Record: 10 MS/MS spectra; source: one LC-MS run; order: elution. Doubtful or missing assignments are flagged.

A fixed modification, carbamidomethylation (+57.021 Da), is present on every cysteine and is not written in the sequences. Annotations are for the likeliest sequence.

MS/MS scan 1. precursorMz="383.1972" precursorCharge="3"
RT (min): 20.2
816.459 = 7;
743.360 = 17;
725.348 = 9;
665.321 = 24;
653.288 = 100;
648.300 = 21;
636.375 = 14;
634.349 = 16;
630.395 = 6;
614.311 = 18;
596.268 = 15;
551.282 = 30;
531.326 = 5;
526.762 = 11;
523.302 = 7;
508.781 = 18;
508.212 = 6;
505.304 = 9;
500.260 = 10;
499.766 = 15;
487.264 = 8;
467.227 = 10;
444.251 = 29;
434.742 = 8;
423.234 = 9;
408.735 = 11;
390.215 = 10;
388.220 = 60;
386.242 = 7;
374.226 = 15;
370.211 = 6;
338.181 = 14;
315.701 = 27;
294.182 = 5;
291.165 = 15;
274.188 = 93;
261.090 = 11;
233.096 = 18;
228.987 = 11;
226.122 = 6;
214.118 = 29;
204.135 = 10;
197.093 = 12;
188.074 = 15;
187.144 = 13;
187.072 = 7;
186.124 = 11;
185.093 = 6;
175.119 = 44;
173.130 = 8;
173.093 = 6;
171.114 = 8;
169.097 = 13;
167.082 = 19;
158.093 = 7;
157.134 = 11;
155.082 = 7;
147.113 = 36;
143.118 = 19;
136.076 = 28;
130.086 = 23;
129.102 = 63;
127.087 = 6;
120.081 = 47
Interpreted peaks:
175.119  y1+
274.188  y2+
531.326  y4+
630.395  y5+
315.701  y5++
816.459  y7+
408.735  y7++
444.251  y8++
261.090  b2+
158.093  y1-NH3+
499.766  y9-H2O++
500.260  y9-NH3++
233.096  a2+
Interpretation: MEAGEVK(+14.02)DVR (prob. 0.55) or MEAGEVKD(+14.02)VR (prob. 0.35)

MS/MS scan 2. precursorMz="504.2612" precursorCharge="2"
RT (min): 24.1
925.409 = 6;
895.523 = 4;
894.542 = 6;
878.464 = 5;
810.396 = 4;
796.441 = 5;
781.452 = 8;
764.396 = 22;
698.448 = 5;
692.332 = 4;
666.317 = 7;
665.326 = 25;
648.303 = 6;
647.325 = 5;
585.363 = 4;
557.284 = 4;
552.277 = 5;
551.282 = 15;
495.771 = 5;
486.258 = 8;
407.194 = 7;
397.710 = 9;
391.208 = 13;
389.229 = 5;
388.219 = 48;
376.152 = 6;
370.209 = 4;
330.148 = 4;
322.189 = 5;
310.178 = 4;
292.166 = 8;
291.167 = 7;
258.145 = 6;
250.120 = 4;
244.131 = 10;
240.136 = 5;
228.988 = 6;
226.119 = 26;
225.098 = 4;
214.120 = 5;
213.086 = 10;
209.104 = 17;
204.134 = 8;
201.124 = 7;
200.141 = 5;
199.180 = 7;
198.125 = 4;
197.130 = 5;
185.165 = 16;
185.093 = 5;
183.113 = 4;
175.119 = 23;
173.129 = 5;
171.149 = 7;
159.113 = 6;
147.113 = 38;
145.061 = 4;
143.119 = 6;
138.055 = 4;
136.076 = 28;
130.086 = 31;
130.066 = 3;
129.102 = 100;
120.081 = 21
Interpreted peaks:
147.113  y1+
204.134  y2+
291.167  y3+
388.219  y4+
551.282  y5+
665.326  y6+
764.396  y7+
145.061  b2+
244.131  b3+
129.102  y1-H2O+
130.086  y1-NH3+
370.209  y4-H2O+
648.303  y6-NH3+
226.119  b3-H2O+
136.076  immonium Y
Interpretation: GSVVNYPSGK (prob. 0.99)

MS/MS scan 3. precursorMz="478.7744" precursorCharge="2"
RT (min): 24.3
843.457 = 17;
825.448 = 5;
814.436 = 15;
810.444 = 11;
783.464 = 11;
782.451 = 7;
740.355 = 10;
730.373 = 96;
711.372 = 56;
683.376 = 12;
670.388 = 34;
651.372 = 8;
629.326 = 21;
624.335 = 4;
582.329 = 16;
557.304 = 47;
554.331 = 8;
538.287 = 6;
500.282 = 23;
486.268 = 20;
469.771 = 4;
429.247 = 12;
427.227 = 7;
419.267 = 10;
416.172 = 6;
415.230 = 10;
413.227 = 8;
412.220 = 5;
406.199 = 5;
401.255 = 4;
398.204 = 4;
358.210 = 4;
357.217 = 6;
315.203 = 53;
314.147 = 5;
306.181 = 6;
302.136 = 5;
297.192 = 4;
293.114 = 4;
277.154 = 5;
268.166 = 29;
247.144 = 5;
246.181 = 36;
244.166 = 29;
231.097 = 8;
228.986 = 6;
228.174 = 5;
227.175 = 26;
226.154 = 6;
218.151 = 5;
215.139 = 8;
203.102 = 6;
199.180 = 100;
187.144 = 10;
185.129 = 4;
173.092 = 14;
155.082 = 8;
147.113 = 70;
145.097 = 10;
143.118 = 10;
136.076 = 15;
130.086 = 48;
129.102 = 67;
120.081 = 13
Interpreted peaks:
147.113  y1+
246.181  y2+
538.287  y4+
651.372  y5+
814.436  y6+
306.181  b2+
419.267  b3+
582.329  b4+
711.372  b5+
810.444  b6+
129.102  y1-H2O+
130.086  y1-NH3+
357.217  y3-H2O+
401.255  b3-H2O+
554.331  a4+
683.376  a5+
782.451  a6+
469.771  p-H2O++
406.199  internal LYE
136.076  immonium Y
Interpretation: K(+14.02)YLYEVK (prob. 0.90)

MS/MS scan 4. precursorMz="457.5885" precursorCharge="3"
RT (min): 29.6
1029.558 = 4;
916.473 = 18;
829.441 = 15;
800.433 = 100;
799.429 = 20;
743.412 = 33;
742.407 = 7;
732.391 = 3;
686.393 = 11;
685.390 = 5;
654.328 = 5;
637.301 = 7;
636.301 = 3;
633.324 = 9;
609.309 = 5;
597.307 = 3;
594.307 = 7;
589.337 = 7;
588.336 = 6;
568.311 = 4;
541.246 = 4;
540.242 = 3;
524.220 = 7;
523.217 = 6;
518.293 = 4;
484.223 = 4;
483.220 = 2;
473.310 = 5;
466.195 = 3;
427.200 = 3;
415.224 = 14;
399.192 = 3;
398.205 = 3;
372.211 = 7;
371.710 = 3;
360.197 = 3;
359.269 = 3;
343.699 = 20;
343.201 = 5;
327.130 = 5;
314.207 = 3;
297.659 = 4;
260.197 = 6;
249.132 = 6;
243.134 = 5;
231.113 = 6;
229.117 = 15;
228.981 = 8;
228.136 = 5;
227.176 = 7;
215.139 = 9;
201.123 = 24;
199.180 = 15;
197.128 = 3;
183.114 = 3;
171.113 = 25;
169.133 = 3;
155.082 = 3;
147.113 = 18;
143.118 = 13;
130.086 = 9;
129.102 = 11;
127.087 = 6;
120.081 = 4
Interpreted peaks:
147.113  y1+
518.293  y4+
633.324  y5+
732.391  y6+
829.441  y7+
415.224  y7++
916.473  y8+
1029.558  y9+
229.117  b2+
129.102  y1-H2O+
130.086  y1-NH3+
201.123  a2+
314.207  a3+
568.311  internal PVN(+0.98)QK
Interpretation: VEIISPVN(+0.98)QKDK (prob. 0.95)

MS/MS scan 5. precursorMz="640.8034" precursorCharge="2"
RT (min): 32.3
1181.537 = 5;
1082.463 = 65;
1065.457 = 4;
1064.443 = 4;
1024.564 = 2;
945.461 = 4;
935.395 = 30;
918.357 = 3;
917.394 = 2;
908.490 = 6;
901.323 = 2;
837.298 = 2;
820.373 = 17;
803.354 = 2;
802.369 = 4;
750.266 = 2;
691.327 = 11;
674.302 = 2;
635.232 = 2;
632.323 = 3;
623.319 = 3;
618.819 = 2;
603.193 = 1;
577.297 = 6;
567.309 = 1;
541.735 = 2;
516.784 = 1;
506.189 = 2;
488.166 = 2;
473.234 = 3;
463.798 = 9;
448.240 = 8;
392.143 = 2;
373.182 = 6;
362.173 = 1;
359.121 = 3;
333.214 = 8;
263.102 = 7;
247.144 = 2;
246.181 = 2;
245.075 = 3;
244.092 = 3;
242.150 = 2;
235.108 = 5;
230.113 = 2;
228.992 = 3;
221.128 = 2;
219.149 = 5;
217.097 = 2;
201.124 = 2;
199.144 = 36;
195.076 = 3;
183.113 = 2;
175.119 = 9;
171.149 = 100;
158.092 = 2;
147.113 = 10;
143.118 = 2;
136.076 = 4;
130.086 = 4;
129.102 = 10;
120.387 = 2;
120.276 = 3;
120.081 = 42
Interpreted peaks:
147.113  y1+
246.181  y2+
333.214  y3+
448.240  y4+
691.327  y6+
820.373  y7+
935.395  y8+
1082.463  y9+
541.735  y9++
1181.537  y10+
199.144  b2+
129.102  y1-H2O+
130.086  y1-NH3+
674.302  y6-NH3+
1064.443  y9-H2O+
171.149  a2+
219.149  internal VF-CO
235.108  internal FD-CO
244.092  internal EN
245.075  internal DE
247.144  internal VF
263.102  internal FD
359.121  internal DEN
362.173  internal VFD
392.143  internal FDE
488.166  internal DENE
506.189  internal FDEN
120.081  immonium F
Interpretation: VVFDENEN(+0.98)SVK (prob. 0.98)

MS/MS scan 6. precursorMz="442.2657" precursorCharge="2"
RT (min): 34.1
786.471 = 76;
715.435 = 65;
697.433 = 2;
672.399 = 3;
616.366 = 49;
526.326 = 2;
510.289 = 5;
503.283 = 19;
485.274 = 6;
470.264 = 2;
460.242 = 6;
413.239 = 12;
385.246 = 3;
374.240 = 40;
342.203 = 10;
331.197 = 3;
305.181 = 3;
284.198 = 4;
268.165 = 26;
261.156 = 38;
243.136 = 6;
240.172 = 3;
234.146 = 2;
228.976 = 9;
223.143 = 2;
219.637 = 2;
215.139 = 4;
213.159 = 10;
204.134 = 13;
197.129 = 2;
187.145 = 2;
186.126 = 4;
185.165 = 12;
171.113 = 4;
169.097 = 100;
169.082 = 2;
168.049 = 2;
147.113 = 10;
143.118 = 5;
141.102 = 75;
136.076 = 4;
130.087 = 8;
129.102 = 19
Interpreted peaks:
147.113  y1+
204.134  y2+
261.156  y3+
374.240  y4+
503.283  y5+
616.366  y6+
715.435  y7+
786.471  y8+
169.097  b2+
268.165  b3+
510.289  b5+
129.102  y1-H2O+
130.087  y1-NH3+
186.126  y2-H2O+
485.274  y5-H2O+
243.136  y5-H2O++
141.102  a2+
240.172  a3+
143.118  internal AV-CO
171.113  internal AV
185.165  internal VL-CO
213.159  internal VL
284.198  internal AVL
342.203  internal VLE
413.239  internal AVLE
Interpretation: PAVLELGGK (prob. 0.99)

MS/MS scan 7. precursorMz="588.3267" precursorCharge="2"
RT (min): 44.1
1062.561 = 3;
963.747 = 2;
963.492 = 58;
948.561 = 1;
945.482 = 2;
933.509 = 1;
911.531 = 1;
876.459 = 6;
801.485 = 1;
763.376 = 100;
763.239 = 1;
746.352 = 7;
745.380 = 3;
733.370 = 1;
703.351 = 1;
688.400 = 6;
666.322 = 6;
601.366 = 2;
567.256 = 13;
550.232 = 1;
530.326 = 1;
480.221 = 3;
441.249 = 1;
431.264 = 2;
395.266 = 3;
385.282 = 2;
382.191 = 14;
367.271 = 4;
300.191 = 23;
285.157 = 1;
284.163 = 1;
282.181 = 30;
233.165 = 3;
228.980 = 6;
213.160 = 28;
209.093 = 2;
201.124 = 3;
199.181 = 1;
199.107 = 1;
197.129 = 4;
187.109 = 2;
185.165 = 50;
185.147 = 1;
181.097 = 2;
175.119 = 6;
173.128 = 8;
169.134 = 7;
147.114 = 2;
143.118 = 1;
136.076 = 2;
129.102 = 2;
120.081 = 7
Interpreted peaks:
147.114  y1+
431.264  y4+
530.326  y5+
601.366  y6+
688.400  y7+
801.485  y8+
948.561  y9+
129.102  y1-H2O+
209.093  b2-H2O+
199.107  a2+
120.081  immonium F
Interpretation: EPFISAVGQVK isolated at M+1 (prob. 0.90)

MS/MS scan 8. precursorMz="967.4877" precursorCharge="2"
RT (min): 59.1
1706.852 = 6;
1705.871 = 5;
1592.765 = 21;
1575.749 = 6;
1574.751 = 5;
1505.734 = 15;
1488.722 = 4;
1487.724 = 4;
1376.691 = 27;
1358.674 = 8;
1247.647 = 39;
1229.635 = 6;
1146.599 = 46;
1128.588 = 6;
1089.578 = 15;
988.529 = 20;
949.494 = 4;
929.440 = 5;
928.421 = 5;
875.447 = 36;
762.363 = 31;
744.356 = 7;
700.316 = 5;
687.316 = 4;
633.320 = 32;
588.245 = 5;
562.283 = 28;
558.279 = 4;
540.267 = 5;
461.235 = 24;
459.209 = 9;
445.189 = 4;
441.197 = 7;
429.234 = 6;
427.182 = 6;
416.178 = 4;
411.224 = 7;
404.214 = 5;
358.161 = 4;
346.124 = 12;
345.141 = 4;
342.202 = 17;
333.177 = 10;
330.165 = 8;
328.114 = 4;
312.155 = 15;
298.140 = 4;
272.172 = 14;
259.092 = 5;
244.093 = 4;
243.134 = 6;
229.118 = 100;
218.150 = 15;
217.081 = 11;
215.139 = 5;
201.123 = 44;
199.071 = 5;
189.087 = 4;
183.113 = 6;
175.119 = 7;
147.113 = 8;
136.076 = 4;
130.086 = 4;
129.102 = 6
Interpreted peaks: no ion series assigned
Interpretation: unknown

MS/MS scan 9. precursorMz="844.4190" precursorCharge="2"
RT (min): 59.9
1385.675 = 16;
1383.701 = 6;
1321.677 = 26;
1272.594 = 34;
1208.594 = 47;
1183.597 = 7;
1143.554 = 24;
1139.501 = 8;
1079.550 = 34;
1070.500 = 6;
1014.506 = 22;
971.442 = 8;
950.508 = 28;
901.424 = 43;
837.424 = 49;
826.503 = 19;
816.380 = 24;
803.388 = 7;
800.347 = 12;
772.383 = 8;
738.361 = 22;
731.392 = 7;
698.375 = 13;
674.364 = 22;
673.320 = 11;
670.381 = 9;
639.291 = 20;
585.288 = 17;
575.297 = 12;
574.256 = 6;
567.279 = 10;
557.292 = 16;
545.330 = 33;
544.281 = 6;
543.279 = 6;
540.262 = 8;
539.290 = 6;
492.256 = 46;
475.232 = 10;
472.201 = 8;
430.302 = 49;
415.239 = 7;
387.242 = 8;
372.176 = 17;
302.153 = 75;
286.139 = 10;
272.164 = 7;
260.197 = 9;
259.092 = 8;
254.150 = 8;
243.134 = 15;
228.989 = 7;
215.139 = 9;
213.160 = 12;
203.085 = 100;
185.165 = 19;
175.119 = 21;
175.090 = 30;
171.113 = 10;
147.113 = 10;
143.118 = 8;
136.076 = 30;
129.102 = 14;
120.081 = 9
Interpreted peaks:
175.119  y1+
492.256  y4+
639.291  y5+
738.361  y6+
901.424  y7+
1014.506  y8+
1143.554  y9+
1272.594  y10+
1385.675  y11+
203.085  b2+
302.153  b3+
415.239  b4+
544.281  b5+
673.320  b6+
475.232  y4-NH3+
575.297  y5-CH4SO+
674.364  y6-CH4SO+
837.424  y7-CH4SO+
950.508  y8-CH4SO+
1079.550  y9-CH4SO+
1208.594  y10-CH4SO+
1321.677  y11-CH4SO+
175.090  a2+
387.242  a4+
143.118  internal AV-CO
171.113  internal AV
185.165  internal VI-CO
213.160  internal VI
215.139  internal IE-CO
243.134  internal IE
259.092  internal EE
372.176  internal IEE
136.076  immonium Y
Interpretation: MAVIEEIYVM(+15.99)PGYR isolated at M+1 (prob. 0.99)

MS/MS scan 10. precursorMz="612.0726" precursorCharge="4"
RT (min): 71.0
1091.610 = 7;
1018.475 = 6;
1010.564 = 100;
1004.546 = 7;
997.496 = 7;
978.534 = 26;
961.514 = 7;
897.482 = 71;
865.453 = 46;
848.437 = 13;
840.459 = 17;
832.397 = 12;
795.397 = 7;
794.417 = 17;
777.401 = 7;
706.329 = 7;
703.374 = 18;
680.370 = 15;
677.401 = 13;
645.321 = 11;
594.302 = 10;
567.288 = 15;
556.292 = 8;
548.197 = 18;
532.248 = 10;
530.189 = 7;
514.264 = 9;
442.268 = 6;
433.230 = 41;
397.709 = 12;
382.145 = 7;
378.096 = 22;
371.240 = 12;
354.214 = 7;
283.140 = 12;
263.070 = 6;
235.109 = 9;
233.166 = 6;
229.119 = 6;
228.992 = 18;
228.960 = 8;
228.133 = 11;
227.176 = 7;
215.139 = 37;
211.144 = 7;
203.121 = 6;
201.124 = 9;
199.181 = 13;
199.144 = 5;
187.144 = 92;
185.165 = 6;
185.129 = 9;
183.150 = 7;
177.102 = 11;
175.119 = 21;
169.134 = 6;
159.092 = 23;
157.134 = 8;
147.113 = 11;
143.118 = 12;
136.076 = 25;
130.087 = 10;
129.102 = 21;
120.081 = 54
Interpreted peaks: no ion series assigned
Interpretation: none found

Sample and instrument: Experimental condition: organism: Metallosphaera javensis; material: whole cells; treatment: none (host monoculture). The sample was digested using trypsin. The measurements used Orbitrap Exploris 480 as the mass spectrometer and HCD for fragmentation.